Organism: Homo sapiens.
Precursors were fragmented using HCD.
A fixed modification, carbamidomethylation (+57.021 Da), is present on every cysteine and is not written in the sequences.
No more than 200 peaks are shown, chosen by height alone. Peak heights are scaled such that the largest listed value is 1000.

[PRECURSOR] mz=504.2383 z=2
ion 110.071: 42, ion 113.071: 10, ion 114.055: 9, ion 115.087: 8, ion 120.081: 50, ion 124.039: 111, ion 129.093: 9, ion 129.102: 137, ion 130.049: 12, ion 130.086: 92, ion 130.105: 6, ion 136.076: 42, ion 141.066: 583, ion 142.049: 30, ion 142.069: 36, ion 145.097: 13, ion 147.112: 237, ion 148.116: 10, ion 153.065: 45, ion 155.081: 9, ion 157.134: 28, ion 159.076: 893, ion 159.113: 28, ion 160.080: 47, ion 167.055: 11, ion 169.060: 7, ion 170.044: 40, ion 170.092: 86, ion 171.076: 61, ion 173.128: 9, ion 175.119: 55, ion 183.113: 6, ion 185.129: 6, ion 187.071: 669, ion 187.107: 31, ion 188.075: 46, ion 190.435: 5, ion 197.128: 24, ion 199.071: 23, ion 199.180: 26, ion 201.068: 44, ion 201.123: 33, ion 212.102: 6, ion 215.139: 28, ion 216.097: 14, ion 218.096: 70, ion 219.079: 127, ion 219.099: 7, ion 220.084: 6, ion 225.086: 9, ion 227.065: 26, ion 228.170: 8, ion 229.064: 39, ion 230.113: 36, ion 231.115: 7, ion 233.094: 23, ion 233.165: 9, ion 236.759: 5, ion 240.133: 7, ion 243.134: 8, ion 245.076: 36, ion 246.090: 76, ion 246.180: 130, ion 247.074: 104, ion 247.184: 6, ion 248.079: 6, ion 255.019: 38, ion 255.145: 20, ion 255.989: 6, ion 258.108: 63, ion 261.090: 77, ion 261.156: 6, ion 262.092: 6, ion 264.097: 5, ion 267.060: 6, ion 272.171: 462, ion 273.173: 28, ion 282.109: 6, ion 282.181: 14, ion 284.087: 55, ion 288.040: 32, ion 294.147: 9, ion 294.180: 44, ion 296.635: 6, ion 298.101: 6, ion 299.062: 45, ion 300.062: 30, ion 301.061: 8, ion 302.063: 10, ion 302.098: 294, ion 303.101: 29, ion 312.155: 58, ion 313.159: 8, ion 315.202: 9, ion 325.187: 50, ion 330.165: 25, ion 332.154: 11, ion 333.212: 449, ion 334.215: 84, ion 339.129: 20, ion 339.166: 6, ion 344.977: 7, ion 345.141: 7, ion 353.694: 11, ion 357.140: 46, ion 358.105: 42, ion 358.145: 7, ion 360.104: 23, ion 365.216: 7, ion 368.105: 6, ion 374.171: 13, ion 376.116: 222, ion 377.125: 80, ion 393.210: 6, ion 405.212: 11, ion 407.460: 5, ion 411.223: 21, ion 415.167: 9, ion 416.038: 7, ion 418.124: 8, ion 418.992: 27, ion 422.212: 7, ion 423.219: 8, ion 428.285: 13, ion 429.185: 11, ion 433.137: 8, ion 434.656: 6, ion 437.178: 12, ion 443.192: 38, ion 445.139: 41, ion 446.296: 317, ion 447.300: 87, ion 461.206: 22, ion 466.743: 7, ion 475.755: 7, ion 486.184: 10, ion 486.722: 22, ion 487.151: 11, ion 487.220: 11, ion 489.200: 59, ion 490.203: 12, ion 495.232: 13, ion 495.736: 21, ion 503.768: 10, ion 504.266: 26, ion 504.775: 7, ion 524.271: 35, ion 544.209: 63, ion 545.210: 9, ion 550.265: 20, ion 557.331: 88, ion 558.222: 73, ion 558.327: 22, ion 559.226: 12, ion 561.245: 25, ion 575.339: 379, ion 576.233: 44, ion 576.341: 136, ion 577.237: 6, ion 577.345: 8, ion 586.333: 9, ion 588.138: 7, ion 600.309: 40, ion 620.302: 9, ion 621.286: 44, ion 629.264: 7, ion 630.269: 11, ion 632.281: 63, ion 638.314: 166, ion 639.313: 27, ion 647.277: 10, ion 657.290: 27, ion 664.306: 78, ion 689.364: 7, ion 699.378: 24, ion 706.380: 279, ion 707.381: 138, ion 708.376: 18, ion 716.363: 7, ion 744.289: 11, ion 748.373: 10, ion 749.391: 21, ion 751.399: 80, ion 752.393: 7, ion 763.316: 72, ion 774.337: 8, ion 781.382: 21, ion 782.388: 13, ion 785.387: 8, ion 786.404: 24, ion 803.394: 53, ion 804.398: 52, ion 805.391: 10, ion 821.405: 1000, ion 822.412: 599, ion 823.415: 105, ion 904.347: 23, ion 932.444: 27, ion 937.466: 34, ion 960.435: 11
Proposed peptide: GEDMEISVK (firm, 99%)
Precursor error: -2.0 ppm; Explained intensity: 63%; From protein: Calpain-1 catalytic subunit (CAPN1, P07384); Location: 556-564; Neutral mass: 1006.462 Da; Order not fixed by the main ion series: G1-E2
Assignments:
821.41 y7+
159.08 a2+
187.07 b2+
822.41 y7+ 13C
333.21 y3+
575.34 y5+
446.30 y4+
302.10 b3+
706.38 y6+
147.11 y1+
376.12 internal-EDM
707.38 y6+ 13C
129.10 y1-H2O+
576.34 y5+ 13C
246.18 y2+
219.08 internal-DM-CO
823.42 y7+ 13C2
247.07 internal-DM
130.09 y1-NH3+
557.33 y5-H2O+
447.30 y4+ 13C
334.22 y3+ 13C
261.09 internal-ME
489.20 internal-DMEI
312.16 internal-EIS-H2O
284.09 b3-H2O+
803.39 y7-H2O+
804.40 y7-H2O+ 13C
160.08 a2+ 13C
188.08 b2+ 13C
358.11 internal-EDM-H2O
245.08 internal-ED
201.12 internal-IS
187.11 internal-SV
303.10 b3+ 13C
159.11 internal-SV-CO
215.14 y4-NH3++
932.44 y8-H2O+
227.07 internal-ED-H2O
330.17 internal-EIS
233.09 internal-ME-CO
461.21 internal-MEIS
495.23 parent-H2O++
428.29 y4-H2O+
374.17 internal-MEI
490.20 internal-DMEI 13C
353.69 y6++
744.29 b7-H2O+
148.12 y1+ 13C
173.13 internal-IS-CO
315.20 y3-H2O+
313.16 internal-EIS-H2O 13C
243.13 internal-EI
228.17 y2-H2O+
577.35 y5+ 13C2
433.14 b4+
169.06 b2-H2O+
220.08 internal-DM-CO 13C
247.18 y2+ 13C
130.11 y1-H2O+ 13C
248.08 internal-DM 13C
183.11 internal-IS-H2O
262.09 internal-ME 13C